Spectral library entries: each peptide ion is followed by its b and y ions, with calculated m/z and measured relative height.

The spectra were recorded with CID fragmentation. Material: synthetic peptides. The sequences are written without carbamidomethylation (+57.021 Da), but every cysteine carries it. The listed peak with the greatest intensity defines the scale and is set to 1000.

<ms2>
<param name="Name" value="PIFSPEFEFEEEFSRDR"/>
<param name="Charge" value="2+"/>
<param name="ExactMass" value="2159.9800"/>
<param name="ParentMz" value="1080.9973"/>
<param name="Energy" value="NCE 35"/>
<moz>358.213 445.245 446.247 533.279 534.241 542.297 607.775 671.340 672.297 680.347 745.831 809.390 810.352 818.408 858.879 902.395 936.428 938.433 947.451 975.929 993.941 1067.475 1094.519 1214.544 1223.562 1343.586 1352.604 1481.647 1490.655 1619.697 1628.716 1715.748 1716.750 1803.782 1871.849 1950.850 1986.876</moz>
<intensity>74 97 27 17 10 22 39 106 36 111 424 176 91 65 742 590 21 233 191 329 28 51 52 286 130 60 110 95 200 11 24 9 109 27 73 20 1000</intensity>
<assignment>"b3" "b4" "y3" "y4" "y8^2" "b5" "y9^2" "b6" "y10^2" "y5" "y11^2" "y6" "y12^2" "b7" "y13^2" "y14^2" "b15^2" "y7" "b8" "y15^2" "b16^2" "y8" "b9" "y9" "b10" "y10" "b11" "b12" "y11" "y12" "b13" "b14" "y13" "y14" "b15" "y15" "b16"</assignment>
</ms2>

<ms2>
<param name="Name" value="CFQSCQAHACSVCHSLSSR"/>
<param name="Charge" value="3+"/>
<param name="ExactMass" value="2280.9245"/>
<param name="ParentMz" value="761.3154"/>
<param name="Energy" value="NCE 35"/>
<moz>262.151 275.153 308.106 343.683 349.183 423.698 436.165 462.267 473.232 510.195 523.197 549.299 596.763 625.729 632.282 669.245 683.228 686.358 700.812 736.330 800.359 811.286 846.389 867.324 880.375 882.323 910.840 923.891 945.457 967.382 987.920 1010.898 1019.382 1032.489 1061.454 1090.419 1192.520 1250.450 1263.557 1337.482 1400.616 1436.550 1596.581</moz>
<intensity>32 9 98 42 21 41 108 67 40 40 29 149 119 40 240 85 46 238 205 196 81 19 131 68 330 22 30 1000 68 60 580 27 65 94 58 55 36 10 31 13 9 8 9</intensity>
<assignment>"y2" "y5^2" "b2" "y6^2" "y3" "y7^2" "b3" "y4" "y8^2" "b8^2" "b4" "y5" "y10^2" "b10^2" "y11^2" "b11^2" "b5" "y6" "y12^2" "y13^2" "y14^2" "b6" "y7" "b14^2" "y15^2" "b7" "b15^2" "y16^2" "y8" "b16^2" "y17^2" "b17^2" "b8" "y9" "y18^2" "b9" "y10" "b10" "y11" "b11" "y12" "b12" "b13"</assignment>
</ms2>

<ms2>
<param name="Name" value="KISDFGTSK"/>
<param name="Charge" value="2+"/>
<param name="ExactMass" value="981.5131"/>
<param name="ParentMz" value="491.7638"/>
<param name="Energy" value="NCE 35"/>
<moz>147.113 234.145 242.186 270.145 296.160 329.218 335.193 371.174 375.195 392.214 418.711 444.245 539.282 591.314 648.335 654.309 741.341 749.383 836.415 854.425</moz>
<intensity>21 47 57 2 1 17 21 7 12 64 6 321 487 25 13 67 1000 48 107 669</intensity>
<assignment>"y1" "y2" "b2" "y5^2" "b5^2" "b3" "y3" "y7^2" "b7^2" "y4" "b8^2" "b4" "y5" "b5" "b6" "y6" "y7" "b7" "b8" "y8"</assignment>
</ms2>

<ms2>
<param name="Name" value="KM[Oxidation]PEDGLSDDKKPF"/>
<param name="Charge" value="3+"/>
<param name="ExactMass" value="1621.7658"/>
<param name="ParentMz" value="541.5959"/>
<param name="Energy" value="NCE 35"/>
<moz>166.086 187.099 196.121 251.620 260.168 263.139 276.138 309.134 317.682 337.644 373.190 375.195 391.234 394.186 418.711 437.702 475.253 495.216 502.233 503.764 519.329 552.729 561.277 616.777 617.260 625.799 634.356 674.281 674.325 680.824 729.351 747.843 749.383 787.365 836.415 874.398 949.499 989.424 1006.520 1104.451 1121.547 1232.546 1250.590 1347.643</moz>
<intensity>14 2 3 59 83 277 96 15 191 8 22 57 73 13 254 38 37 43 28 328 99 9 85 52 188 26 71 1000 1000 221 53 350 124 120 182 15 6 52 34 47 14 47 1 1</intensity>
<assignment>"y1" "b3^2" "y3^2" "b4^2" "y4^2" "y2" "b2" "b5^2" "y5^2" "b6^2" "b3" "y6^2" "y3" "b7^2" "y7^2" "b8^2" "y8^2" "b9^2" "b4" "y9^2" "y4" "b10^2" "y10^2" "b11^2" "b5" "y11^2" "y5" "b6" "y12^2" "b12^2" "b13^2" "y13^2" "y6" "b7" "y7" "b8" "y8" "b9" "y9" "b10" "y10" "b11" "y11" "y12"</assignment>
</ms2>

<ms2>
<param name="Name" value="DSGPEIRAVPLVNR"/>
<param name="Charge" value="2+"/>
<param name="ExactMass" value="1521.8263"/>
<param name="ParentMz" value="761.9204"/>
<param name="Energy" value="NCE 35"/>
<moz>260.088 289.162 357.140 378.188 388.230 462.791 463.241 486.183 501.314 511.767 519.333 568.309 583.854 598.367 599.267 617.843 632.380 660.891 674.865 697.436 704.407 755.368 768.473 826.405 924.574 925.474 1022.527 1037.658 1135.611 1166.700 1234.679 1320.775 1348.722</moz>
<intensity>1 3 1 1 3 5 5 2 2 5 159 4 1 67 20 3 8 31 2 19 1000 4 32 6 2 41 1 1 13 2 20 3 19</intensity>
<assignment>"b3" "y2" "b4" "b7^2" "y3" "y8^2" "b9^2" "b5" "y4" "b10^2" "y9^2" "b11^2" "y10^2" "y5" "b6" "b12^2" "y11^2" "y12^2" "b13^2" "y6" "y13^2" "b7" "y7" "b8" "y8" "b9" "b10" "y9" "b11" "y10" "b12" "y12" "b13"</assignment>
</ms2>

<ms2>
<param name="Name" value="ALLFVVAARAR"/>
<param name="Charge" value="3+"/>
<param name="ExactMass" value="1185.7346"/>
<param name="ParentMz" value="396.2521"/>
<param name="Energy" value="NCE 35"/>
<moz>175.119 185.128 237.151 246.156 272.669 298.213 322.204 371.738 402.257 445.272 445.281 471.300 473.294 501.814 506.819 544.331 544.349 558.356 643.400 643.418 714.455 785.492</moz>
<intensity>12 170 6 3 20 72 20 66 2 313 313 4 14 1000 3 17 17 24 5 5 2 1</intensity>
<assignment>"y1" "b2" "y4^2" "y2" "y5^2" "b3" "y6^2" "y7^2" "y3" "y8^2" "b4" "b9^2" "y4" "y9^2" "b10^2" "y5" "b5" "y10^2" "y6" "b6" "b7" "b8"</assignment>
</ms2>

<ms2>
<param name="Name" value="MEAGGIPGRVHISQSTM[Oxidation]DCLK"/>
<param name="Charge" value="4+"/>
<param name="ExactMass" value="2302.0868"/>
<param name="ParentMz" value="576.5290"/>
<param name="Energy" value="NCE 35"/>
<moz>260.197 261.090 268.131 332.127 341.649 369.191 389.149 392.172 406.885 420.228 435.219 435.688 445.873 446.170 478.582 478.895 484.753 499.718 507.593 535.254 541.275 543.234 553.282 559.254 582.287 590.287 599.776 609.824 653.340 656.307 657.996 668.305 681.973 682.290 713.329 717.370 717.839 719.668 724.689 760.886 783.338 795.890 811.409 824.401 869.430 870.370 872.927 929.469 942.441 968.498 986.491 998.428 1022.456 1078.998 1085.460 1086.530 1335.603</moz>
<intensity>6 90 4 27 5 7 14 14 4 11 21 21 13 13 26 26 9 21 39 43 55 26 42 146 28 5 33 24 15 13 91 11 1000 1000 15 29 29 97 197 27 26 12 5 6 20 31 120 2 2 5 3 8 3 1 10 7 1</intensity>
<assignment>"y2" "b2" "y4^2" "b3" "y5^2" "b11^3" "b4" "y6^2" "b12^3" "y3" "b9^2" "y7^2" "y11^3" "b5" "b14^3" "y12^3" "b10^2" "y8^2" "b15^3" "y4" "b16^3" "y9^2" "b11^2" "b6" "y15^3" "b17^3" "y10^2" "b12^2" "b13^2" "b7" "y18^3" "y11^2" "b19^3" "y5" "b8" "b14^2" "y12^2" "b20^3" "y20^3" "b15^2" "y6" "y13^2" "b16^2" "y14^2" "b9" "y7" "y15^2" "y16^2" "b18^2" "b10" "y18^2" "y8" "b19^2" "b20^2" "y9" "y20^2" "y11"</assignment>
</ms2>

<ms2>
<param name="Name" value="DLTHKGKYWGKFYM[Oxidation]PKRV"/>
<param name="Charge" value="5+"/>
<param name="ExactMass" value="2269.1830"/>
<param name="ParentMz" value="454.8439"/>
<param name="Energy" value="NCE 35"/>
<moz>167.117 199.111 216.128 218.119 229.118 234.116 250.171 260.817 270.483 274.187 298.164 315.171 319.506 323.689 326.674 330.166 362.204 377.198 381.211 390.722 396.205 402.282 405.221 438.903 467.225 472.253 478.755 487.926 499.335 540.290 542.281 542.802 565.293 571.313 593.804 595.320 646.370 652.341 657.851 664.353 666.342 681.365 718.375 719.059 731.385 745.884 780.436 809.434 812.917 902.490 934.961 956.502 1129.579 1141.619</moz>
<intensity>6 4 2 1 132 2 23 1 1 11 9 3 58 12 2 21 24 8 29 20 27 25 80 1000 14 17 292 28 117 290 320 177 15 62 29 28 11 4 43 64 8 14 1 1 5 38 3 9 1 2 1 6 1 1</intensity>
<assignment>"y4^3" "b5^3" "y5^3" "b6^3" "b2" "b4^2" "y4^2" "b7^3" "y6^3" "y2" "b5^2" "b8^3" "y7^3" "y5^2" "b6^2" "b3" "y8^3" "b9^3" "y9^3" "b7^2" "b10^3" "y3" "y6^2" "b11^3" "b4" "b8^2" "y7^2" "b12^3" "y4" "y12^3" "b13^3" "y8^2" "b9^2" "y9^2" "b10^2" "b5" "y5" "b6" "b11^2" "y10^2" "b16^3" "y16^3" "b17^3" "y17^3" "b12^2" "y11^2" "b7" "y6" "b13^2" "y14^2" "b15^2" "y7" "b9" "y9"</assignment>
</ms2>

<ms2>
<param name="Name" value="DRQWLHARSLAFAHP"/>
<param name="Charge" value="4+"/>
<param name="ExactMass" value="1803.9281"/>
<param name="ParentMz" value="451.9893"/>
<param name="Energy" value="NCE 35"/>
<moz>236.121 253.130 271.640 272.135 279.477 293.640 300.168 303.156 323.847 324.167 328.182 350.182 355.190 369.533 384.200 400.194 407.228 418.712 421.895 445.574 469.254 471.235 485.267 511.941 518.276 542.272 553.796 563.962 563.974 586.273 610.338 632.339 655.356 667.857 699.357 703.378 741.392 742.388 776.910 836.416 898.489 969.526</moz>
<intensity>3 4 6 7 27 10 1 1 6 6 18 13 13 76 12 14 11 40 25 62 3 12 83 8 185 20 131 558 558 57 11 12 4 40 36 1 139 29 1000 1 1 1</intensity>
<assignment>"y4^2" "y2" "y5^2" "b2" "b6^3" "b4^2" "y8^3" "b7^3" "y9^3" "y3" "y6^2" "b5^2" "b8^3" "y10^3" "b9^3" "b3" "y11^3" "b6^2" "b10^3" "b11^3" "y12^3" "y4" "y9^2" "y13^3" "b13^3" "y5" "y10^2" "b14^3" "y14^3" "b4" "y11^2" "b10^2" "y6" "b11^2" "b5" "y12^2" "b12^2" "y7" "b13^2" "b6" "y8" "y9"</assignment>
</ms2>